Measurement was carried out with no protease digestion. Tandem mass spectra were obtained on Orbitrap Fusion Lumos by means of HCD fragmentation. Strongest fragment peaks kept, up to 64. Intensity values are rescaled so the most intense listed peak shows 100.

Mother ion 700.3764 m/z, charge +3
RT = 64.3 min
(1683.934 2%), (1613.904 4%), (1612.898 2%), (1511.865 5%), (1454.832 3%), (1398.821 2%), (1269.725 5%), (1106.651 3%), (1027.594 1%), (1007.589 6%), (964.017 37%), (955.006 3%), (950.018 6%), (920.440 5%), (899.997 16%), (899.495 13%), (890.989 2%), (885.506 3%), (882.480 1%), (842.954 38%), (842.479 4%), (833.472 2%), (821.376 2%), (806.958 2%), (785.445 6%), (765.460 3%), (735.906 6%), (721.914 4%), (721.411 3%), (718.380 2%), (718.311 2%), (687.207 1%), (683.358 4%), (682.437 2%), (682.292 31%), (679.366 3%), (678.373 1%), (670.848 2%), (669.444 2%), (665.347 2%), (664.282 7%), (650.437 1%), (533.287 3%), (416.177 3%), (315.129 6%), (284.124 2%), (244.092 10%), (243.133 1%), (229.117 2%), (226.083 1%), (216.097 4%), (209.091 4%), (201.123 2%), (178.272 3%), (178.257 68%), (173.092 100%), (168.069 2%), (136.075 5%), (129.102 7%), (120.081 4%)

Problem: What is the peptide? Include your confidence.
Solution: NEATGGKYVPRAILVDLEPG
ID confidence: 99%

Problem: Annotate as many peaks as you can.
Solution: 136.08 imm. Y; 173.09 y2+; 201.12 DL-CO internal; 216.10 a2+; 226.08 b2-H2O+; 229.12 DL internal; 243.13 LE internal; 244.09 b2+; 284.12 y3-H2O+; 315.13 b3+; 416.18 b4+; 650.44 PRAILV internal; 670.85 b13-NH3++; 679.37 b13++; 721.41 y13++; 721.91 y13++ isotope; 735.91 b14++; 785.45 b15++; 821.38 b8+; 833.47 y16-H2O++; 842.48 y16++; 842.95 b16++; 890.99 b17-NH3++; 899.50 b17++; 900.00 b17++ isotope; 920.44 b9+; 955.01 b18-H2O++; 964.02 b18++; 1683.93 y16+

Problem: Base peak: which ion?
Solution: m/z 173.092 corresponds to y2+, i.e. the last 2 residues (PG), charge 1+.

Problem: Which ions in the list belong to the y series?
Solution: y2, y13 and y16.